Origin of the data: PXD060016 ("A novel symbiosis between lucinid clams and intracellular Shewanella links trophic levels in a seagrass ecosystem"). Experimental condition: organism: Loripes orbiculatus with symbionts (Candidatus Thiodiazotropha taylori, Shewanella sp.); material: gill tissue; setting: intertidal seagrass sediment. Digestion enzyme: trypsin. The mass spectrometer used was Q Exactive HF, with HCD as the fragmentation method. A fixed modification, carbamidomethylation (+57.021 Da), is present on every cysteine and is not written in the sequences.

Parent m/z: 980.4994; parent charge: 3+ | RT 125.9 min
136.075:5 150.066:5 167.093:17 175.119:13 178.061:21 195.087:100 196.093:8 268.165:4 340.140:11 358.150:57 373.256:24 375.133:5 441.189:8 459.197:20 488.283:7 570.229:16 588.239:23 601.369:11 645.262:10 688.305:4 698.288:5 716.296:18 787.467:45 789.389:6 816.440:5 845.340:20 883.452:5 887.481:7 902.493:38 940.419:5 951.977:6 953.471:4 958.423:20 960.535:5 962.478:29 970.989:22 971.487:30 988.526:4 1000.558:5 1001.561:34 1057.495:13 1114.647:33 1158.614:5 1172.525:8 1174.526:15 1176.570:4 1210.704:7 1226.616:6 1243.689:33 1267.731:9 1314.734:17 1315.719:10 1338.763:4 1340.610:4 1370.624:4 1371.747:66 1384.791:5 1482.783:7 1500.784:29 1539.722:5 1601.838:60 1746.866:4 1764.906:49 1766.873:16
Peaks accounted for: 1174.526 [b_12] | 1267.731 [y_13] | 887.481 [y_9] | 1210.704 [y_12] | 816.440 [y_8] | 1000.558 [y_10] | 940.419 [b_10] | 136.075 [immonium Y] | 1338.763 [y_14]
Interpretation: AQASTHGVGMYAPVACAGPLLAAELDALGK
Conf.: 0.90
Mods: only the fixed ones | Chemical formula: C128H207N35O40S2 | Calculated monoisotopic mass: 2938.4681 Da | Error: +2.8 ppm | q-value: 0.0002 | Precursor neutral mass: 2938.476 Da | Residues whose order the peaks leave open: A1-M10, Y11-A12, P13-C16, P19-L20, A23-K30
Probably co-isolated: GHYTEGAELVDSVLDVVR [z=2] - 175.119 [y_1] | 195.087 [b_2] | 358.150 [b_3] | 373.256 [y_3] | 459.197 [b_4] | 488.283 [y_4] | 588.239 [b_5] | 601.369 [y_5] | 645.262 [b_6] | 716.296 [b_7] | 787.467 [y_7] | 845.340 [b_8] | 902.493 [y_8] | 958.423 [b_9] | 1001.561 [y_9] | 1057.495 [b_10] | 1114.647 [y_10] | 1172.525 [b_11] | 1243.689 [y_11] | 1371.747 [y_13] | 1500.784 [y_14] | 1601.838 [y_15] | 1764.906 [y_16]